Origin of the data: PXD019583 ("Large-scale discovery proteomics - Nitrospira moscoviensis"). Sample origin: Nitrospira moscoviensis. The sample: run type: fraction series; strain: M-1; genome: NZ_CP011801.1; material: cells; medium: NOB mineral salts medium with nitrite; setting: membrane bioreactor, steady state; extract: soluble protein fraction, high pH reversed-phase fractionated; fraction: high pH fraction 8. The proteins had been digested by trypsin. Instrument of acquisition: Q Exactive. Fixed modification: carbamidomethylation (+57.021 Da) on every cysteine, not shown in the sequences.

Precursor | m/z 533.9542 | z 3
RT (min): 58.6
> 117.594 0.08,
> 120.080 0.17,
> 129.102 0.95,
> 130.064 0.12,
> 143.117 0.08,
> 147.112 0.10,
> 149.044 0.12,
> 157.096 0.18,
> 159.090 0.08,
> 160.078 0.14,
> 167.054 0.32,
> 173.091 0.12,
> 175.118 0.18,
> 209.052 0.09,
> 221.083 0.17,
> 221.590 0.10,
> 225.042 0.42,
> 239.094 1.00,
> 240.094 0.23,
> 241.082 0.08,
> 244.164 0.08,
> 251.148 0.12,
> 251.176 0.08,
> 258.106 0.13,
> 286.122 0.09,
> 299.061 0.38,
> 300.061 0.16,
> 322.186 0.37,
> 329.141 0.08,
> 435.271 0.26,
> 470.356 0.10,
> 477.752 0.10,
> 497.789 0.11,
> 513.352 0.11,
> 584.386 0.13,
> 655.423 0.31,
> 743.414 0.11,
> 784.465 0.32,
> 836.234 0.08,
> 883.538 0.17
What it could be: {"GVMTAEQVEAAIRPK": 0.99}
Calculated mass: 1598.8450 Da; Mass error: -2.7 ppm; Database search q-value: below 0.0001; Protein's organism: Nitrospira moscoviensis; Precursor neutral mass: 1598.841 Da
Matched peaks: {"a2+": 129.102, "y1+": 147.112, "b2+": 157.096, "y2+": 244.164, "y9-NH3++": 497.789, "y4+": 513.352, "y5+": 584.386, "y6+": 655.423, "y7+": 784.465, "y8+": 883.538}